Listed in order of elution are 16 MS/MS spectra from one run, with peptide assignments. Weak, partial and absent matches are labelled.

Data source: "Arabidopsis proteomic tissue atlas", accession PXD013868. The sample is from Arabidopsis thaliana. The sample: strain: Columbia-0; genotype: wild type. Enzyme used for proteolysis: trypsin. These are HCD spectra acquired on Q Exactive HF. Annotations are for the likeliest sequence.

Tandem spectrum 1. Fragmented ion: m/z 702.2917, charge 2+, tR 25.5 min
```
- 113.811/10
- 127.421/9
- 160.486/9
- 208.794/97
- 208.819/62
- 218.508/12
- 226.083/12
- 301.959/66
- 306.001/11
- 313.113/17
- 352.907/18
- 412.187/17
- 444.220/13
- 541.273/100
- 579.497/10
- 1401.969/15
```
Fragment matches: 444.220: y4+; 541.273: y5+ +P; 226.083: b2-H2O+; 313.113: b3-H2O+; 412.187: b4-H2O+
Top hit: ENSVDDSDPPGDR with an M+1 precursor (confidence 0.60)

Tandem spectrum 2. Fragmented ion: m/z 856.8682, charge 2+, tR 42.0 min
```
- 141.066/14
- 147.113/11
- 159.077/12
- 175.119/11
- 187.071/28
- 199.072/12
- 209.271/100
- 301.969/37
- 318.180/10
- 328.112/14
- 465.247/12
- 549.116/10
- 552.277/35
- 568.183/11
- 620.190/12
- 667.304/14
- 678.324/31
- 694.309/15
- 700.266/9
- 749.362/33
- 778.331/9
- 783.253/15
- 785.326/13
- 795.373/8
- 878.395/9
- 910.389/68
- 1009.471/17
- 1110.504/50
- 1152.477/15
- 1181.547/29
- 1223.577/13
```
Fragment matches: 147.113: y1+ +K; 318.180: y4+ +GGG; 465.247: y5+ +F; 552.277: y6+ +S; 667.304: y7+ +N[+0.9840]; 795.373: y8+ +Q; 910.389: y9+ +D; 1009.471: y10+ +V; 1110.504: y11+ +T; 1181.547: y12+ +A; 187.071: b2+ +GE; 778.331: y8-NH3+; 785.326: b8-H2O+; 159.077: a2+
Top hit: GEEDTATVDQN[+0.9840]SFGGGK (confidence 0.99)
Theoretical neutral mass: 1711.7173 Da; Bond coverage: 11 of 16; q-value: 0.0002; Protein's organism: Arabidopsis thaliana

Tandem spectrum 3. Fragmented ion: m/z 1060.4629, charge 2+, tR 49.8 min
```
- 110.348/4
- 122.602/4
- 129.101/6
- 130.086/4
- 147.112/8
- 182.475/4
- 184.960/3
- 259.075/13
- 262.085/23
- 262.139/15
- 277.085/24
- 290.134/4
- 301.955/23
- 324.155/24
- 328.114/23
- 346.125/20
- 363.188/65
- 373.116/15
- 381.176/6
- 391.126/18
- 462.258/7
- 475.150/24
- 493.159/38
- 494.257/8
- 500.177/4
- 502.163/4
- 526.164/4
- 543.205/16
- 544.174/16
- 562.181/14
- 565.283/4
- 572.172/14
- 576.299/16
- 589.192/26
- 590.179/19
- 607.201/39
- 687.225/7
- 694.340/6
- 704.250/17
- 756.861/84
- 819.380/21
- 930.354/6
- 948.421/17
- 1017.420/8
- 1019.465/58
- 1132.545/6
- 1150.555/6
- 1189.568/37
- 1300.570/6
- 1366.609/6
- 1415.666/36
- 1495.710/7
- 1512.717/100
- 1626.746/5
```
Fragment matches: 147.112: y1+ +K; 262.139: y2+ +D; 363.188: y3+ +T; 462.258: y4+ +V; 576.299: y5+ +N; 819.380: y7+ +NE; 948.421: y8+ +E; 1019.465: y9+ +A; 1132.545: y10+ +I; 1189.568: y11+ +G; 1415.666: y13+ +PE; 1512.717: y14+ +P; 756.861: y14++; 1626.746: y15+ +N; 346.125: b3+ +DTE; 493.159: b4+ +M[+15.9949]; 607.201: b5+ +N; 704.250: b6+ +P; 930.354: b8+ +PE; 129.101: y1-H2O+; 130.086: y1-NH3+; 1495.710: y14-NH3+; 328.114: b3-H2O+; 475.150: b4-H2O+; 543.205: b5-CH4SO+; 589.192: b5-H2O+; 590.179: b5-NH3+; 687.225: b6-NH3+; 259.075: internal-EM[+15.9949]-H2O; 262.085: internal-M[+15.9949]N; 277.085: internal-EM[+15.9949]; 324.155: internal-PPE; 373.116: internal-EM[+15.9949]N-H2O; 381.176: internal-PPEG; 391.126: internal-EM[+15.9949]N; 494.257: internal-PPEGI
Top hit: DTEM[+15.9949]NPPEGIAENENVTDK with an M+1 precursor (confidence 0.99)
Theoretical neutral mass: 2117.9059 Da; Bond coverage: 14 of 18; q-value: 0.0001; Protein's organism: Arabidopsis thaliana

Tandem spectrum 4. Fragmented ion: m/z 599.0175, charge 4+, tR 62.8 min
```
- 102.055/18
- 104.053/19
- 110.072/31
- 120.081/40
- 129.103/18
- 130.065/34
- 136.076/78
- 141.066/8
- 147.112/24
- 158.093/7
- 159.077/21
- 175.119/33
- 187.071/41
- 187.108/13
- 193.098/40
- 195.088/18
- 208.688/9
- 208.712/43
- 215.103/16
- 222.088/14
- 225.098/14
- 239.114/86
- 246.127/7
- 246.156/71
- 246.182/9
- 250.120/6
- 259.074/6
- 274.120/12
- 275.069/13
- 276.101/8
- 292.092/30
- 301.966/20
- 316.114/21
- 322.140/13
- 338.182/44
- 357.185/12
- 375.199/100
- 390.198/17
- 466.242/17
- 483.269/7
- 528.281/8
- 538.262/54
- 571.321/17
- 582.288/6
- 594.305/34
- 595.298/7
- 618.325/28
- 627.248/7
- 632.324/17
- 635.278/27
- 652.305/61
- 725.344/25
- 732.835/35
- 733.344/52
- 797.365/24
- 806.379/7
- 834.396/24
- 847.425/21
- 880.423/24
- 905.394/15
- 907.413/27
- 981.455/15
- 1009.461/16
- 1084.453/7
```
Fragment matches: 175.119: y1+ +R; 246.156: y2+ +A; 375.199: y3+ +E; 538.262: y4+ +Y; 652.305: y5+ +N; 239.114: b2+ +TH; 338.182: b3+ +V; 466.242: b4+ +Q; 594.305: b5+ +Q; 725.344: b6+ +M; 582.288: b10++; 732.835: b12++ +WD; 797.365: b13++ +E; 158.093: y1-NH3+; 357.185: y3-H2O+; 635.278: y5-NH3+; 225.098: internal-SH; 102.055: E immonium; 104.053: M immonium; 110.072: H immonium; 136.076: Y immonium
Top hit: THVQQMISHTWDEM[+15.9949]NYEAR with an M+1 precursor (confidence 0.98)
Theoretical neutral mass: 2391.0372 Da; Bond coverage: 13 of 18; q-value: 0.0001

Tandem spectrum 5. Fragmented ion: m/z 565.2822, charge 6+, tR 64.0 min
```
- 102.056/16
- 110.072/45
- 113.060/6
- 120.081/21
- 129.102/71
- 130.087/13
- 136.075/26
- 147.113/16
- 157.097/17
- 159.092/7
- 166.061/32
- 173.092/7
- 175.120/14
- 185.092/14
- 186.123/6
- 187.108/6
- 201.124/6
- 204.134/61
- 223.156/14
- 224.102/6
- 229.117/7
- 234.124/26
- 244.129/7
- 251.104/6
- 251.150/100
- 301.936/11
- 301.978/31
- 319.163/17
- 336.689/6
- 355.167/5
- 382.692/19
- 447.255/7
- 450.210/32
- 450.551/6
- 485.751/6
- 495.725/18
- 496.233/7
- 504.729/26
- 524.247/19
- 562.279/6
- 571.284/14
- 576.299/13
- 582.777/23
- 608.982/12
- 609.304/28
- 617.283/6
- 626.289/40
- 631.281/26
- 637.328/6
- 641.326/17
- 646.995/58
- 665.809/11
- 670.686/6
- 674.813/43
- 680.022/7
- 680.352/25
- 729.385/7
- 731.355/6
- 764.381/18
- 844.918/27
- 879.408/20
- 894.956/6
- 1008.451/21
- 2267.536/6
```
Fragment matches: 147.113: y1+ +K; 204.134: y2+ +G; 319.163: y3+ +D; 447.255: y4+ +K; 576.299: y5+ +E; 764.381: y7+ +ST; 382.692: y7++; 879.408: y8+ +D; 1008.451: y9+ +E; 504.729: y9++; 582.777: y11++ +GV; 626.289: y12++ +S; 674.813: y13++ +P; 450.210: y13+++; 251.150: b2+ +IH; 524.247: b5+ +SDA; 637.328: b6+ +L; 571.284: b15+++; 608.982: b16+++ +L; 646.995: b17+++ +N; 680.022: b18+++ +V; 129.102: y1-H2O+; 130.087: y1-NH3+; 186.123: y2-H2O+; 187.108: y2-NH3+; 495.725: y9-H2O++; 617.283: y12-H2O++; 665.809: y13-H2O++; 223.156: a2+; 562.279: precursor-NH3^6; 157.097: internal-GV; 185.092: internal-PS; 201.124: internal-VE-CO; 229.117: internal-VE; 244.129: internal-KD; 102.056: E immonium; 110.072: H immonium; 680.352: b18+++ M+1
Top hit: IHSDALTEKLEEAHHLNVPSGVEDSTEKDGK with an M+1 precursor (confidence 0.95); or IHSDALTEKLEEAHHLN[+0.9840]VPSGVEDSTEKDGK (confidence 0.05)
The 1 Da shift has two readings: isotope or deamidation.
Theoretical neutral mass: 3384.6434 Da; Bond coverage: 17 of 30; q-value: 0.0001

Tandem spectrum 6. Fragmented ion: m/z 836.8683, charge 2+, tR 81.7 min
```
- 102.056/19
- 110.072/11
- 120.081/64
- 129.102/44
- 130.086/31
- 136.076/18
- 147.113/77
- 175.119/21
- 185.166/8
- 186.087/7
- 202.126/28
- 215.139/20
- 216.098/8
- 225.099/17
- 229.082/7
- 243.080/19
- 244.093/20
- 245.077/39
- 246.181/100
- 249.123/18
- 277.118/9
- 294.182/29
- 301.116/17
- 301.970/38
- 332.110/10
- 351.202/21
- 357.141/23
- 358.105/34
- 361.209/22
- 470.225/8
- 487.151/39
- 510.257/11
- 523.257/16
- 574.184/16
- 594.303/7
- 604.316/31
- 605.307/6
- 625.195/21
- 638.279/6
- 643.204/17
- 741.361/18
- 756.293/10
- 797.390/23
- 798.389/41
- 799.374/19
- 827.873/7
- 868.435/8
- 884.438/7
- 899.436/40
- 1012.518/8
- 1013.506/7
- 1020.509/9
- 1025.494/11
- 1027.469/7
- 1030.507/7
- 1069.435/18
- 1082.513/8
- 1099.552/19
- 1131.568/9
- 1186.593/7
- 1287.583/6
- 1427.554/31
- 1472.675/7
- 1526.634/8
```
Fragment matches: 147.113: y1+ +K; 246.181: y2+ +V; 361.209: y3+ +D; 604.316: y5+ +GW; 741.361: y6+ +H; 798.389: y7+ +G; 899.436: y8+ +T; 1012.518: y9+ +L; 1099.552: y10+ +S; 1186.593: y11+ +S; 243.080: b2+ +C[+39.9949]V; 358.105: b3+ +D; 487.151: b4+ +E; 574.184: b5+ +S; 1069.435: b10+; 1427.554: b13+ +GWD; 1526.634: b14+ +V; 129.102: y1-H2O+; 130.086: y1-NH3+; 1082.513: y10-NH3+; 643.204: b6-H2O+; 756.293: b7-H2O+; 827.873: precursor-H2O++; 215.139: internal-LT; 245.077: internal-DE; 332.110: internal-DES; 102.056: E immonium; 110.072: H immonium
Top hit: C[+39.9949]VDESSLTGHGWDVK (confidence 0.75)

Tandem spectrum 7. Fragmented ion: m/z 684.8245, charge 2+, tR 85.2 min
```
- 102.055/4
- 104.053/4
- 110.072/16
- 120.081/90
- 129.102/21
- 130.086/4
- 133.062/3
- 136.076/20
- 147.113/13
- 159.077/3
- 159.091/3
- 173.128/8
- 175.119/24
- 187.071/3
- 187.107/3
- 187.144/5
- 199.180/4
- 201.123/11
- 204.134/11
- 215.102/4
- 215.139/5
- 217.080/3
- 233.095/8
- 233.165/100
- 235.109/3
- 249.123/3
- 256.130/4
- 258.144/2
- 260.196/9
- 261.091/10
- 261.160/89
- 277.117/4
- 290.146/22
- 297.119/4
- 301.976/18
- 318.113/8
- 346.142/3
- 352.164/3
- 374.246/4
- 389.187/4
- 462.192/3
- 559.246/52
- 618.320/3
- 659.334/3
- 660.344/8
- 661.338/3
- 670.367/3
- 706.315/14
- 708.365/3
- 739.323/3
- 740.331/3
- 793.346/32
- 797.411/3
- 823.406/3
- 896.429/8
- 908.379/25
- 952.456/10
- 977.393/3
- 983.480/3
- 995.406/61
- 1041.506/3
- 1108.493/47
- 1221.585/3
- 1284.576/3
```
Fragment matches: 175.119: y1+ +R; 290.146: y2+ +D; 462.192: y4+ +GN[+0.9840]; 559.246: y5+ +P; 706.315: y6+ +F; 793.346: y7+ +S; 908.379: y8+ +D; 995.406: y9+ +S; 1108.493: y10+ +L; 1221.585: y11+ +L; 261.160: b2+ +FL; 374.246: b3+ +L; 977.393: y9-H2O+; 233.165: a2+; 173.128: internal-LS-CO; 201.123: internal-LS; 235.109: internal-SF; 120.081: F immonium
Top hit: FLLSDSFPGN[+0.9840]DR (confidence 0.98)
Theoretical neutral mass: 1367.6357 Da; Bond coverage: 10 of 11; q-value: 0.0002

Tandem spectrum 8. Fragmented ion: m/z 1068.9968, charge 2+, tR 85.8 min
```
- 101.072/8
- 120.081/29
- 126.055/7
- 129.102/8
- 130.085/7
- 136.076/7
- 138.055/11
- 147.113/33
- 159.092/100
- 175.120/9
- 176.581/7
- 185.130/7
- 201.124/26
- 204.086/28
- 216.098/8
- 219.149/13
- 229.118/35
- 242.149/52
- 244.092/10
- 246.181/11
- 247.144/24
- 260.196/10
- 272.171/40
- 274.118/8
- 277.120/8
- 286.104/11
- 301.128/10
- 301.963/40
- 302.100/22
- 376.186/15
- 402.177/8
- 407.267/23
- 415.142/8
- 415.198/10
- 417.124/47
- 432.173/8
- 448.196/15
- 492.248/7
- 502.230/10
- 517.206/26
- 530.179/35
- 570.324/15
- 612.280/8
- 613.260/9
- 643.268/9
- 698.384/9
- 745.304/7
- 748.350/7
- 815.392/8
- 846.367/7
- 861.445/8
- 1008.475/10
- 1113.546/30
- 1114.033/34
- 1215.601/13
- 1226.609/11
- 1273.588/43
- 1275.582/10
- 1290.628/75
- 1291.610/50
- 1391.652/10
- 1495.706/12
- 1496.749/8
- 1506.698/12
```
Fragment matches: 147.113: y1+ +K; 260.196: y2+ +I; 407.267: y3+ +F; 570.324: y4+ +Y; 698.384: y5+ +Q; 861.445: y6+ +Y; 1008.475: y7+ +M[+15.9949]; 1290.628: y10+ +PNA; 1391.652: y11+ +T; 1506.698: y12+ +D; 229.118: b2+ +VE; 415.198: b3+ +W; 502.230: b4+ +S; 745.304: b6+ +QD; 846.367: b7+ +T; 129.102: y1-H2O+; 130.085: y1-NH3+; 1273.588: y10-NH3+; 612.280: b5-H2O+; 613.260: b5-NH3+; 201.124: a2+; 216.098: internal-SQ; 244.092: internal-QD; 274.118: internal-WS; 402.177: internal-WSQ; 432.173: internal-SQDT; 517.206: internal-WSQD; 101.072: Q immonium; 120.081: F immonium; 136.076: Y immonium; 159.092: W immonium
Top hit: VEWSQDTPNAM[+15.9949]YQYFIK with an M+1 precursor (confidence 0.99)
Theoretical neutral mass: 2134.9670 Da; Bond coverage: 13 of 16; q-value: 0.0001

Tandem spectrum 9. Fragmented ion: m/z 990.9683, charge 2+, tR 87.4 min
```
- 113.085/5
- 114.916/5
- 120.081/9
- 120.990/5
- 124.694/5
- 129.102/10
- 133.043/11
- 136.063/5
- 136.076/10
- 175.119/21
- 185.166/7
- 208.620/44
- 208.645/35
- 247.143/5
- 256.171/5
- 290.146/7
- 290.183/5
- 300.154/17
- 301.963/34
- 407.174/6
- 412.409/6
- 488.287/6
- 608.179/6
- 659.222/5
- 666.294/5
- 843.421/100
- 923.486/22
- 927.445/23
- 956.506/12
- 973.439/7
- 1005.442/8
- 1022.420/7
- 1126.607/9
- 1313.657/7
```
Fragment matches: 175.119: y1+ +R; 290.146: y2+ +D; 488.287: y4+ +VV; 843.421: y7+ +PEE; 956.506: y8+ +I; 1126.607: y10+ +GL; 247.143: b2+ +VF; 407.174: b3+ +C[+57.0215]; 300.154: internal-EGL; 120.081: F immonium; 133.043: C(cam) immonium
Top hit: VFC[+57.0215]TC[+57.0215]GEGLIPEEVVDR with an M+1 precursor (confidence 0.99)
Theoretical neutral mass: 1978.9128 Da; Bond coverage: 8 of 16; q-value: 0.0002

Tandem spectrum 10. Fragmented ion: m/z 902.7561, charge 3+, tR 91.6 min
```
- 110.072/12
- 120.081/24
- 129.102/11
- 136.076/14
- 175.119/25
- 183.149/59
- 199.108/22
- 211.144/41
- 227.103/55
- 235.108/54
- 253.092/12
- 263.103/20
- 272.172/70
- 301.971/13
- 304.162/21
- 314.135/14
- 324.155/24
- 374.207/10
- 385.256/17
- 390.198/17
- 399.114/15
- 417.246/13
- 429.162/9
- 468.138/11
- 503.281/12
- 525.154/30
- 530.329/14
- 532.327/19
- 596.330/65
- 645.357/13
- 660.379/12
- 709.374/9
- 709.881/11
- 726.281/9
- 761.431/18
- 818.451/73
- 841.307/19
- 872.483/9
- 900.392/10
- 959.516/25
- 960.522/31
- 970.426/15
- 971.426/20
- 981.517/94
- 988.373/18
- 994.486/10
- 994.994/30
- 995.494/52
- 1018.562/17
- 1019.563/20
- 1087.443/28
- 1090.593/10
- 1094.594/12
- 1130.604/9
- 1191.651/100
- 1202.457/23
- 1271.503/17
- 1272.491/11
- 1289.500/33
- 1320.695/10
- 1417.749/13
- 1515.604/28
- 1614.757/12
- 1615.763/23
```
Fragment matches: 175.119: y1+ +R; 272.172: y2+ +P; 385.256: y3+ +L; 532.327: y4+ +F; 660.379: y5+ +Q; 761.431: y6+ +T; 818.451: y7+ +G; 981.517: y8+ +Y; 1094.594: y9+ +I; 1191.651: y10+ +P; 596.330: y10++; 1320.695: y11+ +E; 1417.749: y12+ +P; 709.374: y12++; 726.281: b7+; 841.307: b8+ +N[+0.9840]; 988.373: b9+ +F; 1087.443: b10+ +V; 1289.500: b12+ +DS; 1515.604: b14+ +PE; 1271.503: b12-H2O+; 183.149: internal-PI-CO; 199.108: internal-PE-CO; 211.144: internal-PI; 227.103: internal-PE; 235.108: internal-N[+0.9840]F-CO; 263.103: internal-N[+0.9840]F; 314.135: internal-SPE; 324.155: internal-PEP; 374.207: internal-PIY; 429.162: internal-DSPE; 110.072: H immonium; 120.081: F immonium; 136.076: Y immonium; 709.881: y12++ M+1
Top hit: NDNSHGTN[+0.9840]FVDSPEPIYGTQFLPR (confidence 0.90); or N[+0.9840]DNSHGTNFVDSPEPIYGTQFLPR (confidence 0.05)
The site of the modification is ambiguous.
Theoretical neutral mass: 2705.2358 Da; Bond coverage: 16 of 23; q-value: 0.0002

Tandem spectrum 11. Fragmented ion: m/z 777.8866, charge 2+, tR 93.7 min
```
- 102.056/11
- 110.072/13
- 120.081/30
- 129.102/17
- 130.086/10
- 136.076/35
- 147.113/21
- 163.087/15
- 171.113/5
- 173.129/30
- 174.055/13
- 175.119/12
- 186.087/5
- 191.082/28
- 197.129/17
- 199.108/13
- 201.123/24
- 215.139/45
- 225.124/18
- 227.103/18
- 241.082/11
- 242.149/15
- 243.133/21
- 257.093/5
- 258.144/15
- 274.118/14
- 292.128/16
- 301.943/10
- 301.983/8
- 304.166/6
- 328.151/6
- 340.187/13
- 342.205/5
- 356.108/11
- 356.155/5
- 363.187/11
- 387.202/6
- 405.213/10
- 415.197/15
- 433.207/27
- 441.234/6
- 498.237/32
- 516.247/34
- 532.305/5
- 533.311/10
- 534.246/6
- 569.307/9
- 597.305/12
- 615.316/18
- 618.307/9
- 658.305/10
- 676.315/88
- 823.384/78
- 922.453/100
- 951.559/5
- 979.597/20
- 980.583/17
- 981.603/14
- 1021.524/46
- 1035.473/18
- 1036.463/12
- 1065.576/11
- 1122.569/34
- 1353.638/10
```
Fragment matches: 147.113: y1+ +K; 363.187: y3+ +SE; 676.315: y6+ +PSE; 823.384: y7+ +F; 922.453: y8+ +V; 1021.524: y9+ +V; 1122.569: y10+ +T; 243.133: b2+ +EL; 433.207: b3+ +W[+3.9949]; 129.102: y1-H2O+; 130.086: y1-NH3+; 258.144: y2-H2O+; 658.305: y6-H2O+; 225.124: b2-H2O+; 415.197: b3-H2O+; 516.247: b4-H2O+; 615.316: b5-H2O+; 102.056: a1+; 215.139: a2+; 405.213: a3+; 173.129: internal-TV-CO; 201.123: internal-TV; 274.118: internal-W[+3.9949]T-H2O; 292.128: internal-W[+3.9949]T; 304.166: internal-LW[+3.9949]; 120.081: F immonium
Top hit: ELW[+3.9949]TVVFPSESEK (confidence 0.90)
Theoretical neutral mass: 1553.7613 Da; Bond coverage: 8 of 12; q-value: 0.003

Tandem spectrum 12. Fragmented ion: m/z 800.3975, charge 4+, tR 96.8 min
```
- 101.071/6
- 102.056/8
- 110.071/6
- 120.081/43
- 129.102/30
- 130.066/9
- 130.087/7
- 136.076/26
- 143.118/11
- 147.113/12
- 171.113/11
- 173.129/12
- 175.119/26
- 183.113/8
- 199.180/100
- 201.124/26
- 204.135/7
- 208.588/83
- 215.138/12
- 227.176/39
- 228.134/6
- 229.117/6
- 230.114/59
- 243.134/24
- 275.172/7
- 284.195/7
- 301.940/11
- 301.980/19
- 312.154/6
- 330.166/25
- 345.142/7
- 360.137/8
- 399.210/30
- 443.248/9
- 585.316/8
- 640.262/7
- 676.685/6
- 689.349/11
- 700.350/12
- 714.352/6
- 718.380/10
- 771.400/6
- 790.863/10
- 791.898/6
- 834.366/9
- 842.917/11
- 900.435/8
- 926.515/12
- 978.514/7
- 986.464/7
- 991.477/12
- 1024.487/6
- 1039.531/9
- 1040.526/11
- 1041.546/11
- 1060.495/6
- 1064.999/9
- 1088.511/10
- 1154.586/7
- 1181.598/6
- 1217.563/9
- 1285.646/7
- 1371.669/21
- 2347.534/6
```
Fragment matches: 175.119: y1+ +R; 399.210: y3+ +SH; 585.316: y5+ +SV; 714.352: y6+ +E; 1088.511: y9+ +QM[+15.9949]V; 1217.563: y10+ +E; 842.917: y15++; 900.435: y16++ +D; 1371.669: y24++; 227.176: b2+ +LI; 284.195: b3+ +G; 926.515: b9+; 1285.646: b12+ +TEE; 791.898: b15-H2O++; 199.180: a2+; 230.114: internal-GAT; 312.154: internal-VTE-H2O; 330.166: internal-VTE; 360.137: internal-TEE; 101.071: Q immonium; 102.056: E immonium; 110.071: H immonium; 120.081: F immonium
Top hit: LIGATSHFVTEELDSGPIIEQM[+15.9949]VESVSHR with an M+1 precursor (confidence 0.90)
Theoretical neutral mass: 3196.5710 Da; Bond coverage: 13 of 28; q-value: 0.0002

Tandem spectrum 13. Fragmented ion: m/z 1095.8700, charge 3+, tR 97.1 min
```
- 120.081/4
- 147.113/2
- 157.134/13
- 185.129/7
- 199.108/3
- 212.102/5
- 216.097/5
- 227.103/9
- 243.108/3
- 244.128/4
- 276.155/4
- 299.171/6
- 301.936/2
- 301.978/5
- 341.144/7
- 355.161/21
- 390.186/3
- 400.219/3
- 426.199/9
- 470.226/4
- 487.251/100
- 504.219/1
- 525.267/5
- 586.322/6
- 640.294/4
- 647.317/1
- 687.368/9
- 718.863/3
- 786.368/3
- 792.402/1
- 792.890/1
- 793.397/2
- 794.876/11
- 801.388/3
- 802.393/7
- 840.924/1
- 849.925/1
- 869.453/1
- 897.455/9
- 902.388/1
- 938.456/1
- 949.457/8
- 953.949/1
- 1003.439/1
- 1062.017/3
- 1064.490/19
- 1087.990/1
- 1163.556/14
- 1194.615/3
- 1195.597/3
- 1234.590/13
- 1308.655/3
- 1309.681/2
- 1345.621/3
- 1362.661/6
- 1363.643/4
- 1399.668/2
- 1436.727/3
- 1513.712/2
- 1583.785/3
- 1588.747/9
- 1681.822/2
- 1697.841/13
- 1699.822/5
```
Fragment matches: 147.113: y1+ +K; 276.155: y2+ +E; 487.251: y4+ +PN; 244.128: y4++; 586.322: y5+ +V; 687.368: y6+ +T; 802.393: y7+ +D; 949.457: y8+ +F; 1064.490: y9+ +D; 1163.556: y10+ +V; 1234.590: y11+ +A; 1362.661: y12+ +Q; 1588.747: y14+ +PE; 794.876: y14++; 185.129: b2+ +AI; 299.171: b3+ +N; 400.219: b4+ +T; 647.317: b6+ +GW[+3.9949]; 897.455: b8+ +LH; 1194.615: b11+ +PSI; 1308.655: b12+ +N; 1436.727: b13+ +Q; 718.863: b13++; 1583.785: b14+ +F; 792.402: b14++; 1697.841: b15+ +N; 1062.017: b19++; 470.226: y4-NH3+; 1345.621: y12-NH3+; 786.368: y14-NH3++; 953.949: b17-NH3++; 157.134: a2+; 199.108: internal-PE-CO; 212.102: internal-NP; 216.097: internal-NT; 227.103: internal-PE; 243.108: internal-NQ; 341.144: internal-NPE; 355.161: internal-PEQ; 426.199: internal-PEQA; 504.219: internal-NQFN; 525.267: internal-PEQAV; 640.294: internal-PEQAVD; 120.081: F immonium
Top hit: AINTGW[+3.9949]LHPSINQFNPEQAVDFDTVPNEK (confidence 0.85)
Theoretical neutral mass: 3284.5738 Da; Bond coverage: 21 of 28; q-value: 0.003; Protein's organism: Arabidopsis thaliana

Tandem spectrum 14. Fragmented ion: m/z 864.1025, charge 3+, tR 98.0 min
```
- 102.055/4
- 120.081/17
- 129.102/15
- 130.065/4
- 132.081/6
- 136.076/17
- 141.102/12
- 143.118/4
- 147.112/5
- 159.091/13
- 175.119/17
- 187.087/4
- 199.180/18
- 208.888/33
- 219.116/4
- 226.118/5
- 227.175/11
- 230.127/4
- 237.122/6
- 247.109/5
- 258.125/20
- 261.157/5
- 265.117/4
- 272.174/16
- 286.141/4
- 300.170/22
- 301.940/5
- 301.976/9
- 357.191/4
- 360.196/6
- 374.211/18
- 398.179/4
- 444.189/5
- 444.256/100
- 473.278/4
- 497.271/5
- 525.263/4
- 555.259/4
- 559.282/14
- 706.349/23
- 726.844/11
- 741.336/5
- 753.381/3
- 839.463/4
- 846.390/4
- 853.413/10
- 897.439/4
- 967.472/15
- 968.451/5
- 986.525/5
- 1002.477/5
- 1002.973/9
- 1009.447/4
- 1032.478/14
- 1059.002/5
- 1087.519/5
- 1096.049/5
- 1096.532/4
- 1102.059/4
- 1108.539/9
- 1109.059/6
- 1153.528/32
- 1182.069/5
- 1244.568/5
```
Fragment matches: 147.112: y1+ +K; 261.157: y2+ +N; 753.381: y6+; 1002.477: y17++; 1059.002: y18++ +L; 1108.539: y19++ +V; 1182.069: y20++ +M[+15.9949]; 227.175: b2+ +LL; 374.211: b3+ +M[+15.9949]; 473.278: b4+ +V; 129.102: y1-H2O+; 525.263: y9-NH3++; 726.844: y12-NH3++; 199.180: a2+; 102.055: E immonium; 136.076: Y immonium; 1002.973: y17++ M+1
Top hit: LLM[+15.9949]VLSNIGYC[+57.0215]KDELASELYNK with an M+1 precursor (confidence 0.90)
Theoretical neutral mass: 2588.2866 Da; Bond coverage: 7 of 21; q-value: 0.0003

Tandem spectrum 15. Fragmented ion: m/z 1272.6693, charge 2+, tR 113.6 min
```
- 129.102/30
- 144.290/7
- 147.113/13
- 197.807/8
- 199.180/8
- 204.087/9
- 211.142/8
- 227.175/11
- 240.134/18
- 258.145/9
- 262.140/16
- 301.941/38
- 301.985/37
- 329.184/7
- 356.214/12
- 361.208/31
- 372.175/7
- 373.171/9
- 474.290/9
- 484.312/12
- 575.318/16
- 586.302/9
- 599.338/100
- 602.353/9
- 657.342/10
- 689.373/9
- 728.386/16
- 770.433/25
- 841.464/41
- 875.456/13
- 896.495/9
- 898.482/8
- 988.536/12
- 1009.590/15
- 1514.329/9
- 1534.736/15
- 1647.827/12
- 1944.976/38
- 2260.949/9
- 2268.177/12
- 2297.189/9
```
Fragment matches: 147.113: y1+ +K; 262.140: y2+ +D; 361.208: y3+ +V; 474.290: y4+ +I; 602.353: y5+ +Q; 689.373: y6+ +S; 875.456: y7+ +W; 988.536: y8+ +L; 1534.736: y13+; 1647.827: y14+ +L; 1944.976: y17+ +PSL; 227.175: b2+ +LL; 356.214: b3+ +E; 484.312: b4+ +K; 599.338: b5+ +D; 896.495: b8+ +PSL; 1009.590: b9+ +L; 129.102: y1-H2O+; 199.180: a2+; 240.134: internal-EK-H2O; 258.145: internal-EK; 329.184: internal-SQI; 373.171: internal-EKD
Top hit: LLEKDPSLLSETNDLWSQIVDK with an M+1 precursor (confidence 0.99)
Theoretical neutral mass: 2542.3166 Da; Bond coverage: 14 of 21; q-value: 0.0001

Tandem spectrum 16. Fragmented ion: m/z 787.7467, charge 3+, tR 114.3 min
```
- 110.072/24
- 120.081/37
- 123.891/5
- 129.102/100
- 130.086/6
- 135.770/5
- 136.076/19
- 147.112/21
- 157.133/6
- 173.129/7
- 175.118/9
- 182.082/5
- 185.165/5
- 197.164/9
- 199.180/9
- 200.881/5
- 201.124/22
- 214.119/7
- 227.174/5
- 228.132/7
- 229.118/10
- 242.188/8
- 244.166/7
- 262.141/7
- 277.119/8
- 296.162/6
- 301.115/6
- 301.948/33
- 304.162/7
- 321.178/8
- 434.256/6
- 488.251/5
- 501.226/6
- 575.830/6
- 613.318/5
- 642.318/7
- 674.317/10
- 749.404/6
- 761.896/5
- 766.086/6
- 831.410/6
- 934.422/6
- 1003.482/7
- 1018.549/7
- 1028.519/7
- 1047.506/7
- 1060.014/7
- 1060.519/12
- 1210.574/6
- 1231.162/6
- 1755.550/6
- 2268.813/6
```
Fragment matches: 175.118: y1+ +R; 304.162: y2+ +E; 1210.574: y9+; 674.317: y10++ +H; 1003.482: y16++; 1060.014: y17++ +L; 242.188: b2+ +KL; 575.830: b10++; 321.178: y5-NH3++; 642.318: y10-CH4SO++; 110.072: H immonium; 120.081: F immonium; 1060.519: y17++ M+1
Top hit: KLLDVTETIHEEM[+15.9949]FQLIER with an M+1 precursor (confidence 0.85)
Theoretical neutral mass: 2359.2093 Da; Bond coverage: 6 of 18; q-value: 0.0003; Protein's organism: Arabidopsis thaliana